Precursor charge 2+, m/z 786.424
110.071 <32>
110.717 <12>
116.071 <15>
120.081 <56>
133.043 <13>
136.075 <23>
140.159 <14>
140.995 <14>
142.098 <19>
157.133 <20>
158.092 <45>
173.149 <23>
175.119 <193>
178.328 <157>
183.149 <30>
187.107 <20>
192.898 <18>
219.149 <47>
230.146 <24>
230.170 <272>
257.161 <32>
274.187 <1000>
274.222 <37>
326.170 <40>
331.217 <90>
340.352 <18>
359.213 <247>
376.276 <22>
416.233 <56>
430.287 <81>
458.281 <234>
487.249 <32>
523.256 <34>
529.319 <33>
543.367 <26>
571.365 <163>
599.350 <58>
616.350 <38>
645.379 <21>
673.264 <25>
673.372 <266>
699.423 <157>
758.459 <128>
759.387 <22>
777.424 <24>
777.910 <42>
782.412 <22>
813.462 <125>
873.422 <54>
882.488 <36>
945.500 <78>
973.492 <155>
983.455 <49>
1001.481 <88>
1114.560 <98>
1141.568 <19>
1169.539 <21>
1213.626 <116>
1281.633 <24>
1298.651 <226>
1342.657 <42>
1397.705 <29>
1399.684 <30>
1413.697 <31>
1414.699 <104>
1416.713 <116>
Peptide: [+229.1629]-EVIQNC[+57.0215]PIDVR [very strong]
Mods: a TMT 6/10/11-plex tag on the N-terminus and carbamidomethylation on C6
Chemical formula: C64[13C]4H115N18[15N]O21S
Theoretical neutral mass: 1570.8340 Da
Matched intensity: 68%
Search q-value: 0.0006
Cleavage: one end was not made by the enzyme
Stretches of unproven order: P7-D9
Fragment matches:
mz,ion
133.043,imm(C(cam))
158.092,y1-NH3
175.119,y1
230.170,whole tag
257.161,y2-NH3
274.187,y2
326.170,int(PID)
331.217,a1
359.213,b1
430.287,a2
458.281,b2
543.367,a3
571.365,b3
599.350,y5
699.423,b4
759.387,y6
777.424,prec-H2O 2+
777.910,prec-NH3 2+
813.462,b5
873.422,y7
945.500,a6
973.492,b6
1001.481,y8
1114.560,y9
1213.626,y10
1281.633,b9-NH3
1298.651,b9

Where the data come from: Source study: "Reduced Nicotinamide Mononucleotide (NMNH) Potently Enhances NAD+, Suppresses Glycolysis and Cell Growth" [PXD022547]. Organism of origin: Homo sapiens. Sample details: material: cultured cells. enzyme=trypsin. Mass spectrometer Orbitrap Fusion Lumos, fragmentation HCD.